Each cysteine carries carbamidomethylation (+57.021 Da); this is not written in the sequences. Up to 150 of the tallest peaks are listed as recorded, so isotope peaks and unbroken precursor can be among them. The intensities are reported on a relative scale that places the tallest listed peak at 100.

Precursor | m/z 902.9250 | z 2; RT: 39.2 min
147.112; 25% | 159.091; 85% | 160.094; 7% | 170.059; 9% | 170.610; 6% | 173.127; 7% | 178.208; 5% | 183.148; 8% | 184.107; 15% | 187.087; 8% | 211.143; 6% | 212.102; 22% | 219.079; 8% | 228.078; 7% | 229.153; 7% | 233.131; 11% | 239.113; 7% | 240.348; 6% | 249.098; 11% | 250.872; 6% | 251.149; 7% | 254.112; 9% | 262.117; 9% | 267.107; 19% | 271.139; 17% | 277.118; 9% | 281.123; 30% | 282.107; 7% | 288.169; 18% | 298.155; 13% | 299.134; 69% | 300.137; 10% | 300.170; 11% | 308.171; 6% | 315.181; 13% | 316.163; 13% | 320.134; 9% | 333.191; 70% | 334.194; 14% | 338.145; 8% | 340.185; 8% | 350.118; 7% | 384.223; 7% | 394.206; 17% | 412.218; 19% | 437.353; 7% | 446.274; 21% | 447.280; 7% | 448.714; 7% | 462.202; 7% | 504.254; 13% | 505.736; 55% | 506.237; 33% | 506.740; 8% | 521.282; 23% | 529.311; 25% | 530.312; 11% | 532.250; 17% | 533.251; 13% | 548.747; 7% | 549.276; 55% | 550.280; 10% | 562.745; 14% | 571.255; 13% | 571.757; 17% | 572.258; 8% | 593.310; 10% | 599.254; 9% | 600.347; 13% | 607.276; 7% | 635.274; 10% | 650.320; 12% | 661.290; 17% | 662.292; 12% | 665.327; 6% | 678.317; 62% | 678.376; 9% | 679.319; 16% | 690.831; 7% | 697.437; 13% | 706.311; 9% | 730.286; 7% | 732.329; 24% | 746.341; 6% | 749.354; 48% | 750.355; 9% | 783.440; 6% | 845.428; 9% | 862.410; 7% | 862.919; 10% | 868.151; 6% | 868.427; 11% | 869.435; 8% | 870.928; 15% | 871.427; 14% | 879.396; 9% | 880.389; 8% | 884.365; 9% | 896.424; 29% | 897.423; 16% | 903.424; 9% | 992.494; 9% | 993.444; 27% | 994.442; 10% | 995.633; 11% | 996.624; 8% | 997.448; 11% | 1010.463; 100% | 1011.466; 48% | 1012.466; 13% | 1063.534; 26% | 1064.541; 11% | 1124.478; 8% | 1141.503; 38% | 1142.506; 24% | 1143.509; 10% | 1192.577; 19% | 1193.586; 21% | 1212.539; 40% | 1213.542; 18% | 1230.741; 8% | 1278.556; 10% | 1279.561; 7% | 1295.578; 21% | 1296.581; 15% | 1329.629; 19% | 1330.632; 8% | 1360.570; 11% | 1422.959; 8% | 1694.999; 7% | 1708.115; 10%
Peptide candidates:
  (+26)-QGSLHEAFNMAM(ox)LWK | 90%
PTMs: an acetaldehyde adduct on the N-terminus and oxidation on M12; Error: -4.5 ppm; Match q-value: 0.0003; From protein: Pyruvate dehydrogenase E1 component subunit alpha (pdhA, A5FJN8); Observed mass: 1803.835 Da
Annotated peaks:
m/z 147.11: y1
m/z 159.09: imm W
m/z 160.09: imm W iso1
m/z 184.11: a2
m/z 212.10: b2
m/z 219.08: int AM(ox)
m/z 239.11: int HE-CO
m/z 249.10: int HE-H2O
m/z 251.15: int LH
m/z 262.12: int FN
m/z 267.11: int HE
m/z 271.14: a3
m/z 281.12: b3-H2O
m/z 282.11: b3-NH3
m/z 299.13: b3
m/z 300.14: b3 iso1
m/z 300.17: int LW
m/z 315.18: y2-H2O
m/z 316.16: y2-NH3
m/z 320.13: int HEA-H2O
m/z 333.19: y2
m/z 334.19: y2 iso1
m/z 338.15: int HEA
m/z 350.12: int MAM(ox)
m/z 384.22: a4
m/z 394.21: b4-H2O
m/z 412.22: b4
m/z 446.27: y3
m/z 447.28: y3 iso1
m/z 448.71: b8++
m/z 505.74: b9++
m/z 506.24: b9++ iso1
m/z 506.74: b9++ iso2
m/z 521.28: a5
m/z 529.31: y4-CH4SO
m/z 530.31: y4-CH4SO iso1
m/z 532.25: b5-NH3
m/z 549.28: b5
m/z 550.28: b5 iso1
m/z 562.75: b10-NH3++
m/z 571.26: b10++
m/z 571.76: b10++ iso1
m/z 572.26: b10++ iso2
m/z 593.31: y4
m/z 600.35: y5-CH4SO
m/z 650.32: a6
m/z 661.29: b6-NH3
m/z 662.29: b6-NH3 iso1
m/z 678.32: b6
m/z 679.32: b6 iso1
m/z 732.33: b7-NH3
m/z 749.35: b7
m/z 750.36: b7 iso1
m/z 845.43: y7-CH4SO
m/z 868.43: a8
m/z 869.44: a8 iso1
m/z 870.93: p-CH4SO++
m/z 871.43: p-CH4SO++ iso1
m/z 879.40: b8-NH3
m/z 896.42: b8
m/z 897.42: b8 iso1
m/z 992.49: y8-CH4SO
m/z 993.44: b9-NH3
m/z 994.44: b9-NH3 iso1
m/z 1010.46: b9
m/z 1011.47: b9 iso1
m/z 1012.47: b9 iso2
m/z 1063.53: y9-CH4SO
m/z 1064.54: y9-CH4SO iso1
m/z 1124.48: b10-NH3
m/z 1141.50: b10
m/z 1142.51: b10 iso1
m/z 1143.51: b10 iso2
m/z 1192.58: y10-CH4SO
m/z 1193.59: y10-CH4SO iso1
m/z 1212.54: b11
m/z 1213.54: b11 iso1
m/z 1295.58: b12-CH4SO
m/z 1296.58: b12-CH4SO iso1
m/z 1329.63: y11-CH4SO
m/z 1330.63: y11-CH4SO iso1

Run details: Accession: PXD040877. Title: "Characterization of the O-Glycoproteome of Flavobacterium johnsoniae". Organism: Flavobacterium johnsoniae UW101. Conditions of this sample: strain: UW101; material: soluble fraction; extract: SDS-PAGE gel bands, trypsin digest. The proteins had been digested by trypsin. MS instrument: Orbitrap Fusion Lumos.